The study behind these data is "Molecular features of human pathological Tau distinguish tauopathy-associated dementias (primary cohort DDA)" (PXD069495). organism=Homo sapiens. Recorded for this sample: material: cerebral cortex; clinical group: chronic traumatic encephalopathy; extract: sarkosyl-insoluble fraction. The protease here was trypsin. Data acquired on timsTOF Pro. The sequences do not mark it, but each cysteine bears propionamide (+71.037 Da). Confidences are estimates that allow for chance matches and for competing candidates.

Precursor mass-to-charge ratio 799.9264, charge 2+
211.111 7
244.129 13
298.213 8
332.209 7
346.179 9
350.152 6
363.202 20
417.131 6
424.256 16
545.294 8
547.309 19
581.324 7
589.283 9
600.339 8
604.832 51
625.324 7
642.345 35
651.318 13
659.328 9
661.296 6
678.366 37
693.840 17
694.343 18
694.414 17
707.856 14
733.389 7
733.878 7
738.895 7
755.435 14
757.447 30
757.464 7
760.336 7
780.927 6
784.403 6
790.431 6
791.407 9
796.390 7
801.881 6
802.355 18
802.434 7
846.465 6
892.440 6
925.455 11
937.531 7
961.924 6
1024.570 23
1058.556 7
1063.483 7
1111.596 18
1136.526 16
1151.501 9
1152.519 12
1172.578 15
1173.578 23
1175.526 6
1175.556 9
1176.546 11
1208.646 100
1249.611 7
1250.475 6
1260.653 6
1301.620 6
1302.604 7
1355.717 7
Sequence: TAAFPSSSGVIYTVAK (0.90)
Modified residues: none; Formula: C73H115N17O23; Calculated monoisotopic mass: 1597.8352 Da; Mass error: +1.9 ppm; Matched intensity: 34%; From protein: Nesprin-1 (SYNE1, Q8NF91); Precursor neutral mass: 1597.838 Da
What each peak is: {"y5": 581.32, "y6": 694.41, "y9": 937.53, "y10": 1024.57, "y11": 1111.60, "y12": 1208.65, "y12++": 604.83, "y13": 1355.72, "y13++": 678.37, "b3": 244.13, "precursor-NH3++": 791.41}